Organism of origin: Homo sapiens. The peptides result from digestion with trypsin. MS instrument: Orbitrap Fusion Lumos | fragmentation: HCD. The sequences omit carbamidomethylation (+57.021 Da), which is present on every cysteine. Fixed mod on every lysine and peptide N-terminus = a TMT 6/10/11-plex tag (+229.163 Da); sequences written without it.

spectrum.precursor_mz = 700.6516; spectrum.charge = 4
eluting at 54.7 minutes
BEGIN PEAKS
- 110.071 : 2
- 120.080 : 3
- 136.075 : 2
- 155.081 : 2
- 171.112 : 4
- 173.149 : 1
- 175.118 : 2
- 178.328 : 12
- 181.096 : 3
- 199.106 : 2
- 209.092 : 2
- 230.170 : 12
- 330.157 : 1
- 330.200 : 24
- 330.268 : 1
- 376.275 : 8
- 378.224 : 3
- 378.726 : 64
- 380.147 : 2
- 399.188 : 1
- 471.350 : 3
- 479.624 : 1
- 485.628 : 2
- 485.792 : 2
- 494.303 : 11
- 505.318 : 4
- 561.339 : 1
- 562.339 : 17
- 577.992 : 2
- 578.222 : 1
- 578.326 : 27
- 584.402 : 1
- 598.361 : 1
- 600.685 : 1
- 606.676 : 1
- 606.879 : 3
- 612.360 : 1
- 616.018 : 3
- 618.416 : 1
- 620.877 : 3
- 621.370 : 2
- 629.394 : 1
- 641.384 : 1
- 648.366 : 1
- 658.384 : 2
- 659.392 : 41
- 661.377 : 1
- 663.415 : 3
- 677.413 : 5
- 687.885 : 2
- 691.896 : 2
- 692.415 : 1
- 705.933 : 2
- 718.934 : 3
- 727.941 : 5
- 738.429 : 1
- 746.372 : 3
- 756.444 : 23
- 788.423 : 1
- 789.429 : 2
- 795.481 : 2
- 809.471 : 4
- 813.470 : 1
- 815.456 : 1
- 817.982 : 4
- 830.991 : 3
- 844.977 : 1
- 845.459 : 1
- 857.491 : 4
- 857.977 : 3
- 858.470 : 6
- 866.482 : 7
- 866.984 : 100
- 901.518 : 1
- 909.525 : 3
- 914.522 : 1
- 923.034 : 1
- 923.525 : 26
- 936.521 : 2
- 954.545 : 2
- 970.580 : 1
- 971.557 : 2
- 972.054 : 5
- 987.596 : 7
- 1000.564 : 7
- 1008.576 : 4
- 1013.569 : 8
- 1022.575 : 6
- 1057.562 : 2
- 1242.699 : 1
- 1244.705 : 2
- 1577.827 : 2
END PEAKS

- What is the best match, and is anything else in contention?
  {"EKRDPGVITYDLPTPPGEK": "99%"}

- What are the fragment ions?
  376.275 y_1
505.318 y_2
562.339 y_3
659.392 y_4
330.200 y_4++
756.444 y_5
378.726 y_5++
857.491 y_6
954.545 y_7
858.470 y_14++
987.596 b_4
494.303 b_4++
620.877 b_7++
677.413 b_8++
727.941 b_9++
485.628 b_9+++
809.471 b_10++
866.984 b_11++
578.326 b_11+++
923.525 b_12++
616.018 b_12+++
972.054 b_13++
648.366 b_13+++
1022.575 b_14++
641.384 y_4-H2O
738.429 y_5-H2O
970.580 b_4-NH3
485.792 b_4-NH3++
612.360 b_7-NH3++
718.934 b_9-H2O++
857.977 b_11-H2O++
914.522 b_12-H2O++
1013.569 b_14-H2O++
155.081 int(PG)
171.112 int(PT-CO)
181.096 int(PT-H2O)
199.106 int(PT)
380.147 int(TYD)
629.394 int(KRD)
136.075 Imm-Y
230.170 tag ion

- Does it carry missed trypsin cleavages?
  The count is 2, after K2 and R3.

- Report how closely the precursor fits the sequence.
  theoretical_mz=700.6519; error=-0.5 ppm.

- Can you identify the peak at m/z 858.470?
  The peak at m/z 858.470 belongs to y_14++, i.e. the last 14 residues (GVITYDLPTPPGEK), charge 2+.

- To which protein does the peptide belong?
  Valine--tRNA ligase (VARS1, P26640), residues 271 to 289.